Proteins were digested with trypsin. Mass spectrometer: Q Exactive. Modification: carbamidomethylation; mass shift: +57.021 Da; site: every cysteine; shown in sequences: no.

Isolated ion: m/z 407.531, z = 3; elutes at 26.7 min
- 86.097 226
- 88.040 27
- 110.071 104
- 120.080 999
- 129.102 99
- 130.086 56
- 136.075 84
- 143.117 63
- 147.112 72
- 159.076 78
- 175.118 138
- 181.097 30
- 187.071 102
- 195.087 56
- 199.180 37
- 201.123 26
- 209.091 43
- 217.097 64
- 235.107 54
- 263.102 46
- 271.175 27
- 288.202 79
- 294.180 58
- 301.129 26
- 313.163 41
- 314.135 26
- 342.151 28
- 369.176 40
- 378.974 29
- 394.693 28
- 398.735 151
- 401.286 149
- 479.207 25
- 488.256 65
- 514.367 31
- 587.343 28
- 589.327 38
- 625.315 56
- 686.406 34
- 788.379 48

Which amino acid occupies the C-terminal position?
It is lysine (K).

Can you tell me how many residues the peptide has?
Peptide length = 10 residues.

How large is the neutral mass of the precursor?
Subtract 1.00728 from the m/z and multiply the result by 3: 1219.571 Da.

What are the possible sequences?
FDAVYHGHFK
Estimated confidence: 0.99

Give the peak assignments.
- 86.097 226 none
- 88.040 27 D immonium
- 110.071 104 H immonium
- 120.080 999 F immonium
- 129.102 99 y1-H2O
- 130.086 56 y1-NH3
- 136.075 84 Y immonium
- 143.117 63 none
- 147.112 72 y1
- 159.076 78 DA-CO internal
- 175.118 138 none
- 181.097 30 none
- 187.071 102 DA internal
- 195.087 56 HG internal
- 199.180 37 none
- 201.123 26 none
- 209.091 43 none
- 217.097 64 none
- 235.107 54 a2
- 263.102 46 b2
- 271.175 27 none
- 288.202 79 none
- 294.180 58 y2
- 301.129 26 YH internal
- 313.163 41 y5(2+)
- 314.135 26 none
- 342.151 28 GHF internal
- 369.176 40 none
- 378.974 29 none
- 394.693 28 y6(2+)
- 398.735 151 none
- 401.286 149 none
- 479.207 25 none
- 488.256 65 y4
- 514.367 31 none
- 587.343 28 none
- 589.327 38 none
- 625.315 56 y5
- 686.406 34 none
- 788.379 48 y6

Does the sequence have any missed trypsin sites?
None present.

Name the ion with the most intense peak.
What appears at m/z 120.080 is F immonium, namely the immonium ion of phenylalanine.

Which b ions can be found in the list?
b2.